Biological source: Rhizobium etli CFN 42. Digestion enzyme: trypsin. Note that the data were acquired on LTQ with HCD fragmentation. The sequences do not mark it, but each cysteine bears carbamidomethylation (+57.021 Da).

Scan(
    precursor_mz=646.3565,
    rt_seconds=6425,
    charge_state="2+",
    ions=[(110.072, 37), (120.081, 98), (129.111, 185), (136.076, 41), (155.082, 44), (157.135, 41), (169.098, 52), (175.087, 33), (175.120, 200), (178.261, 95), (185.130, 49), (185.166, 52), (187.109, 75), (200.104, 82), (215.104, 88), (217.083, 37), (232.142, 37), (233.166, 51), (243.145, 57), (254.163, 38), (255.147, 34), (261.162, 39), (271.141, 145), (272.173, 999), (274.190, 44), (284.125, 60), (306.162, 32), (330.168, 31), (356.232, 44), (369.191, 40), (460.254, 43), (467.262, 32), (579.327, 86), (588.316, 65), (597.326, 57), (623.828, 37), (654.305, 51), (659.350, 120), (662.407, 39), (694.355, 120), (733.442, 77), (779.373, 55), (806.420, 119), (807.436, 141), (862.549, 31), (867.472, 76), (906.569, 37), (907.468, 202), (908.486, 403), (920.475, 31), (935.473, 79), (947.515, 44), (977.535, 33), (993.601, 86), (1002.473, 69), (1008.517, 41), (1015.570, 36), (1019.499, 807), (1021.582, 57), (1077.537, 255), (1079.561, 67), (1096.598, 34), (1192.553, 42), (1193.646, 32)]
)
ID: AGAAITIDAAYVR, very strong, 99%
Theoretical neutral mass: 1290.6932 Da | Share of listed intensity explained: 23% | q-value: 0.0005 | Protein match: ATP-dependent protease ATPase subunit HslU (hslU, Q2KE54) | Location: 406-418 | Species: Rhizobium etli | Neutral mass: 1290.698 Da
Peak labels:
* 175.12 = y1
* 274.19 = y2
* 579.33 = y5
* 694.36 = y6
* 807.44 = y7
* 908.49 = y8
* 1021.58 = y9
* 200.10 = b3
* 271.14 = b4
* 467.26 = b6-18
* 243.15 = a4
* 330.17 = int. TID
* 136.08 = immonium Y